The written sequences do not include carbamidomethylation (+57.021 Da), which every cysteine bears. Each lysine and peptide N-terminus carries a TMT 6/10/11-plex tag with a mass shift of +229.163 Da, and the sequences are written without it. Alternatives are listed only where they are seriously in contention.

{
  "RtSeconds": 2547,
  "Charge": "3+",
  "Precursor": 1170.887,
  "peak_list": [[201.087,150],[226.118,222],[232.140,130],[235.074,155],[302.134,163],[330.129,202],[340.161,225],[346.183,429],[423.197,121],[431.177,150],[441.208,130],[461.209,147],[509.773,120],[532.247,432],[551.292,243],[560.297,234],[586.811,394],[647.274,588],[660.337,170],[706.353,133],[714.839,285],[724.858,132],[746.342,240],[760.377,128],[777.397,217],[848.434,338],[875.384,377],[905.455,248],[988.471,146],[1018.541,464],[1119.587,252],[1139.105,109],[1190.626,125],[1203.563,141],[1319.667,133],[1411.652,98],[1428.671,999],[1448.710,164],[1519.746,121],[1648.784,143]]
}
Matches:
1. EAFEAAGLTAEEAETSM[+15.9949]VPQNTIEVDADNGR, probability 99%
PTMs: oxidation on M17
Theoretical neutral mass: 3509.6307 Da
Explained intensity: 82%
Cleavages seen: 21 of 30
Source protein: Probable transcriptional regulatory protein DQK91_09010 (DQK91_09010, A0A6P1ZJ55)
Protein's organism: Oceanidesulfovibrio marinus
Observed mass: 3509.639 Da
Order taken from the database: E1-E4, T15-V18, P19-Q20, N21-T22, G30-R31
Peak assignments:
- EA internal, 201.087
- PQ internal, 226.118
- y2, 232.140
- SM[+15.9949] internal, 235.074
- TAE internal, 302.134
- AEE internal, 330.129
- PQN internal, 340.161
- y3, 346.183
- TAEE internal, 431.177
- PQNT internal, 441.208
- y4, 461.209
- y5, 532.247
- y6, 647.274
- b4, 706.353
- y13^2+, 714.839
- y7, 746.342
- b5, 777.397
- b6, 848.434
- y8, 875.384
- b7, 905.455
- y9, 988.471
- b8, 1018.541
- b9, 1119.587
- b10, 1190.626
- y11, 1203.563
- b11, 1319.667
- y13-17, 1411.652
- y13, 1428.671
- b12, 1448.710
- b13, 1519.746
- b14, 1648.784

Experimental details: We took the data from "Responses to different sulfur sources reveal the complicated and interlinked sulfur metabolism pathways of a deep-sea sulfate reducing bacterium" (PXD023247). Source organism: Oceanidesulfovibrio marinus. Recorded for this sample: run type: fraction series; strain: CS1; material: cells. The peptides result from digestion with trypsin. Instrument: Q Exactive Plus; fragmentation: HCD.